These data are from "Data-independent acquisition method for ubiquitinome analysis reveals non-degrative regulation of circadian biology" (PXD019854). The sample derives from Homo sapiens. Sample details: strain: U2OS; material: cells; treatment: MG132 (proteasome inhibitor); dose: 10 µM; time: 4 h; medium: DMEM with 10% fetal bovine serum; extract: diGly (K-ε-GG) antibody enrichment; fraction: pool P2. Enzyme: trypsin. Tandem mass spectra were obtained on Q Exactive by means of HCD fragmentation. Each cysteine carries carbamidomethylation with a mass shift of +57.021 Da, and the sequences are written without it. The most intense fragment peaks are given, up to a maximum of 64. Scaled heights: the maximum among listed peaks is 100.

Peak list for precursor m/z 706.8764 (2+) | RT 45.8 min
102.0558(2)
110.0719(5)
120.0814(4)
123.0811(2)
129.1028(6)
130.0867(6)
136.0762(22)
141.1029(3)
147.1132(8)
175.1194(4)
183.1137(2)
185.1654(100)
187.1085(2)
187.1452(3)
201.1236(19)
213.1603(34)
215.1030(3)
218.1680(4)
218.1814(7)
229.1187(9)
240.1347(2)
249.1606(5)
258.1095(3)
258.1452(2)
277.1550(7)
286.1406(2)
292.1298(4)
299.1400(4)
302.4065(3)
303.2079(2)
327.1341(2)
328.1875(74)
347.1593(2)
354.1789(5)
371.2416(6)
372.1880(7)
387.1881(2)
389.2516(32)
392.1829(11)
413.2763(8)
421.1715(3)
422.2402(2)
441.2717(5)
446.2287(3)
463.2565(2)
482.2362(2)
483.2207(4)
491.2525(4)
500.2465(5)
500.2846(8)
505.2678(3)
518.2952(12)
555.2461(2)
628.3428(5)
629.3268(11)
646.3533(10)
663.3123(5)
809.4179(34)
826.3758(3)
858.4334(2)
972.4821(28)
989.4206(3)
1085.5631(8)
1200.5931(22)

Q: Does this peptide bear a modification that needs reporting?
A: Yes: a diglycine remnant of ubiquitin on K9.

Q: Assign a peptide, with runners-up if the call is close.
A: LVDLYYQEK(+114.04)K
How sure: 99%

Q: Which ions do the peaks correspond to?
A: 147.11: y(1) | 389.25: y(2) | 518.30: y(3) | 646.35: y(4) | 809.42: y(5) | 972.48: y(6) | 1085.56: y(7) | 1200.59: y(8) | 213.16: b(2) | 328.19: b(3) | 441.27: b(4) | 129.10: y(1)-H2O | 130.09: y(1)-NH3 | 371.24: y(2)-H2O | 500.28: y(3)-H2O | 628.34: y(4)-H2O | 629.33: y(4)-NH3 | 185.17: a(2) | 413.28: a(4) | 187.11: internal VD-CO | 201.12: internal DL-CO | 215.10: internal VD | 229.12: internal DL | 249.16: internal LY-CO | 258.11: internal QE | 277.16: internal LY | 292.13: internal YQ | 299.14: internal YY-CO | 327.13: internal YY | 354.18: internal EK(+114.04)-H2O | 372.19: internal EK(+114.04) | 392.18: internal DLY | 421.17: internal YQE | 482.24: internal QEK(+114.04)-H2O | 491.25: internal VDLY | 500.25: internal QEK(+114.04) | 555.25: internal DLYY | 663.31: internal YQEK(+114.04) | 102.06: imm E | 136.08: imm Y

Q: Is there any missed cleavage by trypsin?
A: No site was missed.

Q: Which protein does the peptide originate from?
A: Superkiller complex protein 3 (SKIC3, Q6PGP7), residues 122 to 131.